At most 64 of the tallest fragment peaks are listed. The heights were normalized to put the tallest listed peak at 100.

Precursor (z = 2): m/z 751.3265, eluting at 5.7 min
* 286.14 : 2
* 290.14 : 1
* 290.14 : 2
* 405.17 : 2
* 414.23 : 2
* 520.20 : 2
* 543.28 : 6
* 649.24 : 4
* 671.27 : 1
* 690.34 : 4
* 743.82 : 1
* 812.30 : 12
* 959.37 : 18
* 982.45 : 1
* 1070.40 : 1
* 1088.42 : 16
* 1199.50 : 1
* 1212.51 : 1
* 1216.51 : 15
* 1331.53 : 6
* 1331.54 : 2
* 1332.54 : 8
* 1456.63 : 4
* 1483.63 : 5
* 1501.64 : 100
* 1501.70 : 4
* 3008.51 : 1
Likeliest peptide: (+57.02)-LDKEFYEDDDR - 0.85
Modified residues: carbamidomethylation on the N-terminus
Molecular formula: C64H92N16O26
Calculated monoisotopic mass: 1500.6369 Da
Precursor mass error: +1.1 ppm
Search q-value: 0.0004
From protein: Leucine-rich repeat-containing protein 23 (Lrrc23, O35125)
Residues: 299-309
Precursor neutral mass: 1500.638 Da
Interpreted peaks: 286.14 (b2), 290.14 (y2), 405.17 (y3), 414.23 (b3), 520.20 (y4), 543.28 (b4), 649.24 (y5), 690.34 (b5), 812.30 (y6), 959.37 (y7), 982.45 (b7), 1070.40 (y8-H2O), 1088.42 (y8), 1212.51 (b9), 1216.51 (y9), 1331.53 (y10), 1332.54 (y10 13C), 1501.64 (precursor)

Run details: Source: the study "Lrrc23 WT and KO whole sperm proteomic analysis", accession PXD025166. The sample is from Mus musculus. Sample conditions: material: sperm; genotype: wild type; extract: urea lysate, trypsin digest. Digestion enzyme: trypsin. Source instrument: timsTOF Pro.